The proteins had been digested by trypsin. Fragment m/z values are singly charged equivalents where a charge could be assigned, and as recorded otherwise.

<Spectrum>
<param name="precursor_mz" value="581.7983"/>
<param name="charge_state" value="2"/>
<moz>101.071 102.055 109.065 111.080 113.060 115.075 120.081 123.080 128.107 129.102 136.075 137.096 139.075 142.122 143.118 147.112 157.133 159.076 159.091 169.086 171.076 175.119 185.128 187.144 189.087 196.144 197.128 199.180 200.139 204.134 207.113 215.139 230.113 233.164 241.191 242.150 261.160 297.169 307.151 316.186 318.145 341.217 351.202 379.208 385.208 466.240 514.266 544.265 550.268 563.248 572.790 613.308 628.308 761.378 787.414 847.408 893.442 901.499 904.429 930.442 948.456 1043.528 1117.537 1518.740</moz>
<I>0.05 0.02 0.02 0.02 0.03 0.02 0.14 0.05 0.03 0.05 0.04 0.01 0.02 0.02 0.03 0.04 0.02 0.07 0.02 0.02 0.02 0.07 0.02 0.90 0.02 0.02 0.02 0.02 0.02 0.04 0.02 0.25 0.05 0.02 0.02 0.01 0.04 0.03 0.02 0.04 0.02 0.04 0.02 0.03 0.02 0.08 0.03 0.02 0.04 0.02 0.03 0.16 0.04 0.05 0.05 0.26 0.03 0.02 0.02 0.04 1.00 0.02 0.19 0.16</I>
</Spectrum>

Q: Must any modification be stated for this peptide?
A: No, nothing to report.

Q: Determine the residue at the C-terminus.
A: Arginine, symbol R.

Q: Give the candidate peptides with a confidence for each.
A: TITSFFSGFR [99%]

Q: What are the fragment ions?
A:
948.456	y8
187.144	a2
847.408	y7
215.139	b2
613.308	y5
120.081	immonium F
466.240	y4
175.119	y1
316.186	b3
930.442	y8-H2O
572.790	prec-H2O^2+
379.208	y3
189.087	internal-TS
1043.528	y9-H2O
171.076	internal-TS-H2O
197.128	b2-H2O
385.208	b4-H2O

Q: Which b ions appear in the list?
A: b2 and b3.

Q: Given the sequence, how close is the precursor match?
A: Expected m/z 581.7982; deviation +0.2 ppm.

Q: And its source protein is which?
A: Uncharacterized protein LOC104220881 (LOC104220881, A0A1U7W7B7, Nicotiana sylvestris), residues 1410 to 1419; the same sequence is also encoded elsewhere (other genes: 2).

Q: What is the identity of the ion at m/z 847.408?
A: The peak at m/z 847.408 is assigned to y7, which represents the last 7 residues (SFFSGFR), charge 1+.